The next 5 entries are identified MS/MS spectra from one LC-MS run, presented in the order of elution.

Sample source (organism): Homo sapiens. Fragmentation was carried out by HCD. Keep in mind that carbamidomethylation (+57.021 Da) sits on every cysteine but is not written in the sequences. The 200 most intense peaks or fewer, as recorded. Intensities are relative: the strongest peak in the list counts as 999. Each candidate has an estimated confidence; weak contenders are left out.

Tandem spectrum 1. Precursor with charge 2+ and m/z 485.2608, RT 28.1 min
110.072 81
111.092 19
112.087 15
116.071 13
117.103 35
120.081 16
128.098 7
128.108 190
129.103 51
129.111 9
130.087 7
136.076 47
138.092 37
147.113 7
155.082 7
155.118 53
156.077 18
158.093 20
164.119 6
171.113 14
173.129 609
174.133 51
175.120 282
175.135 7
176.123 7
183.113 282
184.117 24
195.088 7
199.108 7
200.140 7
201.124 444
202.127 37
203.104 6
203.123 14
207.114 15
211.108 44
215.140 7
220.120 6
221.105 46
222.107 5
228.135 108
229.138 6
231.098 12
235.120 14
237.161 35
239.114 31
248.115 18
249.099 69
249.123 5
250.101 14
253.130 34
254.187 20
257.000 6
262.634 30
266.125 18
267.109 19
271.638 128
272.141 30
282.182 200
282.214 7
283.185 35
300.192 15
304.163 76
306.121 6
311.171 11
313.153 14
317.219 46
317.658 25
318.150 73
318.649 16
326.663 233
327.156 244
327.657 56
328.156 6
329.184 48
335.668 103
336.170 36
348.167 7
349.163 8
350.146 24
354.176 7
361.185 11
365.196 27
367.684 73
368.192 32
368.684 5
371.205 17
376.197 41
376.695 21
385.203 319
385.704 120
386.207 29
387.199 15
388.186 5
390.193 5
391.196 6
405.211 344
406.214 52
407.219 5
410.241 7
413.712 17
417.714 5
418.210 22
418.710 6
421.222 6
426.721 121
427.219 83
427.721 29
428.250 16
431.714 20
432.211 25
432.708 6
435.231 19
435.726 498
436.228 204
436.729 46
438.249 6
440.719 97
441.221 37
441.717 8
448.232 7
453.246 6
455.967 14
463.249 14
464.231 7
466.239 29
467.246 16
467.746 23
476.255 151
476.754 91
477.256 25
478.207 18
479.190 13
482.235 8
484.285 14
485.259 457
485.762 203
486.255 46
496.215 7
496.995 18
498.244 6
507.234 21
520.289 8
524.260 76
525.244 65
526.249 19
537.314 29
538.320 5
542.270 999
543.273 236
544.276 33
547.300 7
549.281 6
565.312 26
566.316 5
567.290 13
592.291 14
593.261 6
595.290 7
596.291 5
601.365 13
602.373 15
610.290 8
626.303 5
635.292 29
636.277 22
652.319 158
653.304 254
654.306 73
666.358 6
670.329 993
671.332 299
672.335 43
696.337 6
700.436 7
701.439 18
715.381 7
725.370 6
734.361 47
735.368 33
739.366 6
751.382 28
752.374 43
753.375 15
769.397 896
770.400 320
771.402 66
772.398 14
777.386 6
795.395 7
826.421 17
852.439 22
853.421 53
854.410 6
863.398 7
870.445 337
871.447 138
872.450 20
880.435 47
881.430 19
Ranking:
1) VTVQHTER [0.99]
PTMs: none
Chemical formula: C40H68N14O14
Theoretical neutral mass: 968.5039 Da
Bonds covered: 7 of 7
Neutral mass: 968.507 Da
Peaks accounted for: 175.120 [y1]; 304.163 [y2]; 405.211 [y3]; 542.270 [y4]; 271.638 [y4^2]; 670.329 [y5]; 335.668 [y5^2]; 769.397 [y6]; 385.203 [y6^2]; 870.445 [y7]; 435.726 [y7^2]; 201.124 [b2]; 300.192 [b3]; 428.250 [b4]; 565.312 [b5]; 666.358 [b6]; 795.395 [b7]; 158.093 [y1-NH3]; 387.199 [y3-H2O]; 388.186 [y3-NH3]; 524.260 [y4-H2O]; 525.244 [y4-NH3]; 262.634 [y4-H2O^2]; 652.319 [y5-H2O]; 653.304 [y5-NH3]; 326.663 [y5-H2O^2]; 327.156 [y5-NH3^2]; 751.382 [y6-H2O]; 752.374 [y6-NH3]; 376.197 [y6-H2O^2]; 852.439 [y7-H2O]; 853.421 [y7-NH3]; 426.721 [y7-H2O^2]; 183.113 [b2-H2O]; 282.182 [b3-H2O]; 410.241 [b4-H2O]; 547.300 [b5-H2O]; 777.386 [b7-H2O]; 173.129 [a2]; 537.314 [a5]; 476.255 [p-H2O^2]; 485.259 [p^2]; 200.140 [int(VQ-CO)]; 203.104 [int(TE-CO)]; 221.105 [int(HT-H2O)]; 228.135 [int(VQ)]; 231.098 [int(TE)]; 239.114 [int(HT)]; 266.125 [int(QH)]; 311.171 [int(TVQ-H2O)]; 329.184 [int(TVQ)]; 365.196 [int(VQH)]; 466.239 [int(TVQH)]; 496.215 [int(QHTE)]; 110.072 [immonium H]; 112.087 [immonium R-NH3]; 174.133 [a2+i]; 175.135 [a2+2i]; 176.123 [y1+i]; 184.117 [b2-H2O+i]; 202.127 [b2+i]; 222.107 [int(HT-H2O)+i]; 229.138 [int(VQ)+i]; 272.141 [y4^2+i]; 283.185 [b3-H2O+i]; 327.657 [y5-NH3^2+i]; 328.156 [y5-NH3^2+2i]; 336.170 [y5^2+i]; 376.695 [y6-H2O^2+i]; 385.704 [y6^2+i]; 386.207 [y6^2+2i]; 406.214 [y3+i]; 407.219 [y3+2i]; 427.219 [y7-H2O^2+i]; 427.721 [y7-H2O^2+2i]; 436.228 [y7^2+i]; 436.729 [y7^2+2i]; 467.246 [int(TVQH)+i]; 476.754 [p-H2O^2+i]; 477.256 [p-H2O^2+2i]; 485.762 [p^2+i]; 526.249 [y4-NH3+i]; 538.320 [a5+i]; 543.273 [y4+i]; 544.276 [y4+2i]; 566.316 [b5+i]; 654.306 [y5-NH3+i]; 671.332 [y5+i]; 672.335 [y5+2i]; 753.375 [y6-NH3+i]; 770.400 [y6+i]; 771.402 [y6+2i]; 871.447 [y7+i]; 872.450 [y7+2i]

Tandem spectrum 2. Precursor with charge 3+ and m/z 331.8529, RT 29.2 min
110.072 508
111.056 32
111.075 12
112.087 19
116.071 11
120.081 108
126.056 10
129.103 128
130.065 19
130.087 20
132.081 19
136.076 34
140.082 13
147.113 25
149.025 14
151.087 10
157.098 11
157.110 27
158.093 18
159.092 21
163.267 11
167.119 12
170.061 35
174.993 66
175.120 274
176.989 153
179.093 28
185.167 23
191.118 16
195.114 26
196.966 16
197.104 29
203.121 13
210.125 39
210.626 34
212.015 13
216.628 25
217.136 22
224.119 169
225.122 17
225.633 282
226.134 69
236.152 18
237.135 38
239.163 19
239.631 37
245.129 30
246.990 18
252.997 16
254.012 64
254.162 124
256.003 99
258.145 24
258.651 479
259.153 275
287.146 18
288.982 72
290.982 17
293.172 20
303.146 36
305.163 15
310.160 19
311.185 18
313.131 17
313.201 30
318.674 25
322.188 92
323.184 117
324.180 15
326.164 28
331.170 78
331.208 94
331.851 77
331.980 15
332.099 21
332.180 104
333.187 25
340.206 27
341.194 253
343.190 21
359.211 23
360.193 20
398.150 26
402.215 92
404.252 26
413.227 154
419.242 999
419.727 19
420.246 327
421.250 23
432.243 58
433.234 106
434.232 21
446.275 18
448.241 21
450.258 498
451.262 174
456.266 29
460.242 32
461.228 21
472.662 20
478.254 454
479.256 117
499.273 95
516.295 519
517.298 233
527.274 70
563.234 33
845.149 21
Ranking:
1) RPSHPPFR [0.99]
PTMs: none
Chemical formula: C45H68N16O10
Theoretical neutral mass: 992.5304 Da
Bonds covered: 6 of 7
Neutral mass: 992.537 Da
Peaks accounted for: 175.120 [y1]; 322.188 [y2]; 419.242 [y3]; 210.125 [y3^2]; 516.295 [y4]; 258.651 [y4^2]; 254.162 [b2]; 341.194 [b3]; 478.254 [b4]; 239.631 [b4^2]; 157.110 [y1-H2O]; 158.093 [y1-NH3]; 305.163 [y2-NH3]; 402.215 [y3-NH3]; 499.273 [y4-NH3]; 236.152 [b2-H2O]; 237.135 [b2-NH3]; 323.184 [b3-H2O]; 460.242 [b4-H2O]; 461.228 [b4-NH3]; 313.201 [a3]; 450.258 [a4]; 331.851 [p^3]; 167.119 [int(PP-CO)]; 195.114 [int(PP)]; 217.136 [int(PF-CO)]; 245.129 [int(PF)]; 110.072 [immonium H]; 112.087 [immonium R-NH3]; 120.081 [immonium F]; 111.075 [immonium H+i]; 259.153 [y4^2+i]; 420.246 [y3+i]; 421.250 [y3+2i]; 451.262 [a4+i]; 479.256 [b4+i]; 517.298 [y4+i]

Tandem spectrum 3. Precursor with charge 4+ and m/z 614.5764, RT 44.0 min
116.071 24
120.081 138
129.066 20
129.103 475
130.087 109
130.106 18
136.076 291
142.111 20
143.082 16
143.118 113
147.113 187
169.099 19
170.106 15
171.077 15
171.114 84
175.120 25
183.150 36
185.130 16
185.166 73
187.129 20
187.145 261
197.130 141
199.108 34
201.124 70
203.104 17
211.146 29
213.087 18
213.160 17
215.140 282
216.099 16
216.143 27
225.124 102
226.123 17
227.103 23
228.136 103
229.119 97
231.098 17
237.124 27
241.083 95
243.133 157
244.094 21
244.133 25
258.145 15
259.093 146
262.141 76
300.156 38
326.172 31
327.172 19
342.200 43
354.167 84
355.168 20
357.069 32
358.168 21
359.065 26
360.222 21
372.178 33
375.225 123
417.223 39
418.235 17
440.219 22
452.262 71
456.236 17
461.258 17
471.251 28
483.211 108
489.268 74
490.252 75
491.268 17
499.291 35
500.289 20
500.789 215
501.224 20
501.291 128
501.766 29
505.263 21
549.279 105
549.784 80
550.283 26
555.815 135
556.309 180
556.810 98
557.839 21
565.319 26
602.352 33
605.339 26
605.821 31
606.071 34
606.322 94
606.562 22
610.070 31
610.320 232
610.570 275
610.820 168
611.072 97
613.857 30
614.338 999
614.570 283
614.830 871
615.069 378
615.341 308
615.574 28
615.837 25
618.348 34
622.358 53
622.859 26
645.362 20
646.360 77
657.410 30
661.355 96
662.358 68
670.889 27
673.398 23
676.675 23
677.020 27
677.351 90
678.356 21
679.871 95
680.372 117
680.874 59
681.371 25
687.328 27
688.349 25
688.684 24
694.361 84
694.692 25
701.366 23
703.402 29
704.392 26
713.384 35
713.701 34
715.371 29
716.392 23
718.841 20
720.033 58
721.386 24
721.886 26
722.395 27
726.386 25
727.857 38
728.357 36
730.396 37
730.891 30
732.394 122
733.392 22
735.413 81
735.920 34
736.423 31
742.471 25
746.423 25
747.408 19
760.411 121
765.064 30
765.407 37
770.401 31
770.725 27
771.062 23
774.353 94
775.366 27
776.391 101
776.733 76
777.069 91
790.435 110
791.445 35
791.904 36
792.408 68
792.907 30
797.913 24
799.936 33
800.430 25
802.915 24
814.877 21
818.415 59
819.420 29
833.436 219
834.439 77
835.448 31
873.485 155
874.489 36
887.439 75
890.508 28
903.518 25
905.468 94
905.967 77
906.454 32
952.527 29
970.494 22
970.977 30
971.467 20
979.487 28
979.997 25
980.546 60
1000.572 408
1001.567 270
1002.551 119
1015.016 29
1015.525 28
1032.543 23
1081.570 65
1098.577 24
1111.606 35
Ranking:
1) KGLEAFGGLKLEDTYTNKDLDK [0.99]
PTMs: none
Chemical formula: C109H175N27O37
Theoretical neutral mass: 2454.2642 Da
Bonds covered: 15 of 21
Neutral mass: 2454.276 Da
Peaks accounted for: 147.113 [y1]; 262.141 [y2]; 375.225 [y3]; 490.252 [y4]; 618.348 [y5]; 732.394 [y6]; 833.436 [y7]; 417.223 [y7^2]; 549.279 [y9^2]; 727.857 [y12^2]; 791.904 [y13^2]; 905.468 [y16^2]; 499.291 [b5]; 646.360 [b6]; 873.485 [b9]; 557.839 [b11^2]; 622.358 [b12^2]; 679.871 [b13^2]; 730.396 [b14^2]; 694.361 [b19^3]; 770.401 [b21^3]; 129.103 [y1-H2O]; 130.087 [y1-NH3]; 244.133 [y2-H2O]; 715.371 [y6-NH3]; 970.494 [y17-NH3^2]; 169.099 [b2-NH3]; 721.386 [b14-H2O^2]; 721.886 [b14-NH3^2]; 802.915 [b15-H2O^2]; 610.070 [p-H2O^4]; 610.320 [p-NH3^4]; 228.136 [int(GGL)]; 300.156 [int(GLE)]; 120.081 [immonium F]; 136.076 [immonium Y]; 130.106 [y1-H2O+i]; 500.289 [b5+i]; 549.784 [y9^2+i]; 550.283 [y9^2+2i]; 610.570 [p-NH3^4+i]; 610.820 [p-NH3^4+2i]; 611.072 [p-NH3^4+3i]; 622.859 [b12^2+i]; 680.372 [b13^2+i]; 680.874 [b13^2+2i]; 681.371 [b13^2+3i]; 694.692 [b19^3+i]; 728.357 [y12^2+i]; 730.891 [b14^2+i]; 733.392 [y6+i]; 792.408 [y13^2+i]; 792.907 [y13^2+2i]; 834.439 [y7+i]; 835.448 [y7+2i]; 874.489 [b9+i]; 905.967 [y16^2+i]

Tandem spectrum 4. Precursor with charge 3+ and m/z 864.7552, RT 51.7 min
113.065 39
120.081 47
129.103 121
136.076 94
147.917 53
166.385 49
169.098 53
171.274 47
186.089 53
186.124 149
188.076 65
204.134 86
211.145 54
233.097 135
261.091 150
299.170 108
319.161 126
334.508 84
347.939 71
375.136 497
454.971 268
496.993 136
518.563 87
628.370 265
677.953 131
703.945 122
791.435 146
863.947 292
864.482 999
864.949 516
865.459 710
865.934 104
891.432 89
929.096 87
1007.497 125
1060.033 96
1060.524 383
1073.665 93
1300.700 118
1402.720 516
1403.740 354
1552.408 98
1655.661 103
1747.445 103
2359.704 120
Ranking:
1) MENVYDFYKPNLASEYPIVDGK [0.90]
PTMs: none
Chemical formula: C119H174N26O37S
Theoretical neutral mass: 2591.2254 Da
Bonds covered: 9 of 21
Neutral mass: 2591.244 Da
Peaks accounted for: 204.134 [y2]; 319.161 [y3]; 628.370 [y6]; 791.435 [y7]; 1007.497 [y9]; 1402.720 [y13]; 1060.033 [y18^2]; 261.091 [b2]; 375.136 [b3]; 129.103 [y1-H2O]; 186.124 [y2-H2O]; 1060.524 [y10-H2O]; 233.097 [a2]; 211.145 [int(PI)]; 299.170 [int(NLA)]; 120.081 [immonium F]; 136.076 [immonium Y]

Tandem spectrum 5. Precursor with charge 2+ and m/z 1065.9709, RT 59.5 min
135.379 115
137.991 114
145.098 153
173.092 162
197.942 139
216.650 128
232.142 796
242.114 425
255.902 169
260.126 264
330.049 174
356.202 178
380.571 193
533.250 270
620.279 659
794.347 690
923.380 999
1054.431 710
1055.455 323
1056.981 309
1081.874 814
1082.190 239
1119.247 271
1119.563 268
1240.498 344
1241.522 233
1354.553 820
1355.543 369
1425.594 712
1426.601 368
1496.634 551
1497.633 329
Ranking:
1) TASLFN(deam)AANWMESSSWDGR [0.95]
PTMs: deamidation on N6
Chemical formula: C92H131N25O32S
Theoretical neutral mass: 2129.9113 Da
Bonds covered: 12 of 18
Neutral mass: 2129.927 Da
Peaks accounted for: 232.142 [y2]; 533.250 [y4]; 620.279 [y5]; 794.347 [y7]; 923.380 [y8]; 1054.431 [y9]; 1240.498 [y10]; 1354.553 [y11]; 1425.594 [y12]; 1496.634 [y13]; 173.092 [b2]; 260.126 [b3]; 242.114 [b3-H2O]; 145.098 [a2]; 1426.601 [y12+i]; 1497.633 [y13+i]